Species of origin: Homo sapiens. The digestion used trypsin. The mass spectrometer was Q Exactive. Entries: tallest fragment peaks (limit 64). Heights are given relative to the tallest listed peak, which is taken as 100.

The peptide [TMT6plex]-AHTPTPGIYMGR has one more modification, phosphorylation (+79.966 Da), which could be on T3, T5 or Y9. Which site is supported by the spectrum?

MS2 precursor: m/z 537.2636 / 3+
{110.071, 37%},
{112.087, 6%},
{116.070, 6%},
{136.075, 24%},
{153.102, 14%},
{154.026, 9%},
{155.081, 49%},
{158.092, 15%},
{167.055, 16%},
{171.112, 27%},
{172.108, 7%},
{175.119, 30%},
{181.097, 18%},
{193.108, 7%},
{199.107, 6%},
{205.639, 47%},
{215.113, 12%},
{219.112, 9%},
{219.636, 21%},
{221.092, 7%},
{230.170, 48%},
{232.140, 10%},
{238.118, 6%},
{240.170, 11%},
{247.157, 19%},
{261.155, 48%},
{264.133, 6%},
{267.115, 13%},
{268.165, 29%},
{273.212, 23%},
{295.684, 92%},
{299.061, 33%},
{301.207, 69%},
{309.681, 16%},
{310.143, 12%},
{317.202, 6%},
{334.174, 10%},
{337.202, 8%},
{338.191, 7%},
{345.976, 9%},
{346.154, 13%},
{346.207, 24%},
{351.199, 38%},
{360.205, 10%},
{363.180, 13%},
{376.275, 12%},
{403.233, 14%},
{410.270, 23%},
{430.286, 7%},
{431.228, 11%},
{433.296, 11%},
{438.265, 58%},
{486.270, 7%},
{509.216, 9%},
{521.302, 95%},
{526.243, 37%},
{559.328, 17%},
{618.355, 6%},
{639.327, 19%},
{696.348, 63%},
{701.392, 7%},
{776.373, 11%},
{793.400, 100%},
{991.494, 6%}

Supporting ion data: b3++ at 310.143 and y9+ at 991.494. Fit: T3, not T5. Supporting ion data: y4+ at 526.243, y6+ at 696.348 and y7+ at 793.400. Fit: T3, not Y9. It sits on T3: [TMT6plex]-AHT[Phospho]PTPGIYMGR.

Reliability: high, 99%
Annotation: y1+ = 175.119; y2+ = 232.140; y3+ = 363.180; y4+ = 526.243; y5+ = 639.327; y6+ = 696.348; y7+ = 793.400; y9+ = 991.494; b1+ = 301.207; b2+ = 438.265; b2++ = 219.636; b3++ = 310.143; y1-NH3+ = 158.092; y2-NH3+ = 215.113; y3-NH3+ = 346.154; y4-NH3+ = 509.216; y7-NH3+ = 776.373; b3-H3PO4+ = 521.302; b3-H3PO4++ = 261.155; b4-H3PO4+ = 618.355; b4-H3PO4++ = 309.681; b5-H3PO4++ = 360.205; a1+ = 273.212; a2+ = 410.270; int(PG) = 155.081; int(GI) = 171.112; int(PT-H2O) = 181.097; int(PT) = 199.107; int(PGI) = 268.165; int(GIY) = 334.174; int(PGIY) = 431.228; imm(H) = 110.071; imm(R-NH3) = 112.087; imm(Y) = 136.075; whole tag = 230.170